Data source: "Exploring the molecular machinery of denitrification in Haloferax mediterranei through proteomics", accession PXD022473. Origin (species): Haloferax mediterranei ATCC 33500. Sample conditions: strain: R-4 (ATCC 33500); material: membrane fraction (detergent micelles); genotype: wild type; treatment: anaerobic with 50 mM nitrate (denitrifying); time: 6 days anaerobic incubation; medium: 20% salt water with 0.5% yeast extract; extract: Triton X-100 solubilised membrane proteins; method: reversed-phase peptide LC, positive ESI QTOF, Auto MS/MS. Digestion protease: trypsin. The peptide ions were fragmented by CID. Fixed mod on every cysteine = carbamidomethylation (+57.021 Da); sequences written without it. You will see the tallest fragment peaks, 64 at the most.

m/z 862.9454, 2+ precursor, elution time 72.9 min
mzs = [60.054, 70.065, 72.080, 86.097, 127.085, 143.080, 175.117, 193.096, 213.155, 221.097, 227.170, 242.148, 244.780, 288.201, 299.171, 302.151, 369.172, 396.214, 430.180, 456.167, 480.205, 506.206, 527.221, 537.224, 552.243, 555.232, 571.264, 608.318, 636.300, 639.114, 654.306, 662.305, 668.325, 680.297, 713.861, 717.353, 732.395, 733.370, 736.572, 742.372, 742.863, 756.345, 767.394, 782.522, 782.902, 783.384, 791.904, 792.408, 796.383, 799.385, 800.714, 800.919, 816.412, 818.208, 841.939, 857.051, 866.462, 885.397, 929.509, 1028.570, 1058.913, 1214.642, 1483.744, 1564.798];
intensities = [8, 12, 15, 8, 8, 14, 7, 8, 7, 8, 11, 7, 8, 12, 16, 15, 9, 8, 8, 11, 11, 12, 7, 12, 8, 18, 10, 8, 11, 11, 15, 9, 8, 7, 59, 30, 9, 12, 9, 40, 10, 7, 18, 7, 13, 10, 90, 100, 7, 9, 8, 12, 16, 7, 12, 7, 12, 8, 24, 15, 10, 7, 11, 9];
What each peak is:
y1	175.117
y2	288.201
y6	717.353
y7	816.412
y8	929.509
y9	1028.570
y11	1214.642
y13(2+)	713.861
y14	1483.744
y14(2+)	742.372
y15(2+)	791.904
b1	143.080
b2	242.148
b3	299.171
b8	796.383
y7-17	799.385
y14-18(2+)	733.370
y15-18	1564.798
y15-18(2+)	782.902
y15-17(2+)	783.384
Imm-P	70.065
Imm-V	72.080
Imm-L/I	86.097
y15(2+) iso1	792.408
Best hit: [+43.0058]-VVGPDGEVIVNGEEIR, good, 85%
Formula: C73H121N21O27 | Theoretical neutral mass: 1723.8741 Da | Precursor mass error: +1.3 ppm | Bonds covered: 10 of 15 | From protein: Cytochrome B (norB, I3R6L7) | Protein positions: 41-56 | Order not shown by the fragments: P4-D5, G6-E7, N11-E14